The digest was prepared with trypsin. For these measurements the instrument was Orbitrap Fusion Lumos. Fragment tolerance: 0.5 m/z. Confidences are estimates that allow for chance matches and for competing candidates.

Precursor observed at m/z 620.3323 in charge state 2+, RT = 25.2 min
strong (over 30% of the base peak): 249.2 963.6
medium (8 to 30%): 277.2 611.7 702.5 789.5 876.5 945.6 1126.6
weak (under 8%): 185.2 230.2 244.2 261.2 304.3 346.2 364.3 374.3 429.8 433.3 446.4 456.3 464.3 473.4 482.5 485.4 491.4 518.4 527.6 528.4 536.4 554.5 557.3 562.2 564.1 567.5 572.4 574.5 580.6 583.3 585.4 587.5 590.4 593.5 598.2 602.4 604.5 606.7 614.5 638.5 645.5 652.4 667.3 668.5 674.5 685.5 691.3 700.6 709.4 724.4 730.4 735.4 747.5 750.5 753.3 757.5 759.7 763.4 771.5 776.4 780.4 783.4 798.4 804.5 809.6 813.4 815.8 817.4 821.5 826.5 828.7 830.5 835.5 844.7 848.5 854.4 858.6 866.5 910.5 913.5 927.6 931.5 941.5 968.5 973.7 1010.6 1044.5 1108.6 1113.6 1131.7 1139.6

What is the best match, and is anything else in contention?
* LYSSSGATVINK - 99%

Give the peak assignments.
y10 963.6
a2 249.2
y9 876.5
y8 789.5
y11 1126.6
y7 702.5
b2 277.2
precursor-H2O 2+ 611.7
y10-H2O 945.6
y4 473.4
y3 374.3
y5 574.5
y2 261.2
y6 645.5
b3 364.3
y11-H2O 1108.6
y8-H2O 771.5
b9-H2O 848.5
b9 866.5
y5-NH3 557.3
y2-NH3 244.2
y9-H2O 858.6
b3-H2O 346.2
b4-H2O 433.3

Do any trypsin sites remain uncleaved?
None were missed.